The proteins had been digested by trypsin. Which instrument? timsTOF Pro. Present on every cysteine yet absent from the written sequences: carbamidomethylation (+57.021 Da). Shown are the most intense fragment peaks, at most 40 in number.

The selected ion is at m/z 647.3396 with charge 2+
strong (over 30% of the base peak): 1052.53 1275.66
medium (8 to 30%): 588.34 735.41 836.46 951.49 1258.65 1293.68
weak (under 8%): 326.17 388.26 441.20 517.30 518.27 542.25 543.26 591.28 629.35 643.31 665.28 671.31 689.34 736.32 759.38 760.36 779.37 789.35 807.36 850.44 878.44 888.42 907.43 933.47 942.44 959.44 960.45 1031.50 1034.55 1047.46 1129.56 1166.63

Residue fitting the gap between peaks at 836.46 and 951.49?
A gap of 115.03 fits aspartate (D), residue mass 115.03.

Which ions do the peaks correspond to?
388.26 y4; 517.30 y5 +E; 588.34 y6 +A; 735.41 y7 +F; 836.46 y8 +T; 951.49 y9 +D; 1052.53 y10 +T; 933.47 y9-18; 518.27 y10-17(2+); 326.17 b3-17; 441.20 b4-17; 542.25 b5-17; 759.38 b7-18; 760.36 b7-17; 888.42 b8-18; 959.44 b9-18; 960.45 b9-17; 1129.56 b11-18; 1293.68 precursor

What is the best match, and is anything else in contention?
QITDTFAEAAVK
Conf.: 99%
Close rivals: none

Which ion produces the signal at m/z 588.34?
m/z 588.34 represents y6, namely the last 6 residues (AEAAVK), charge 1+.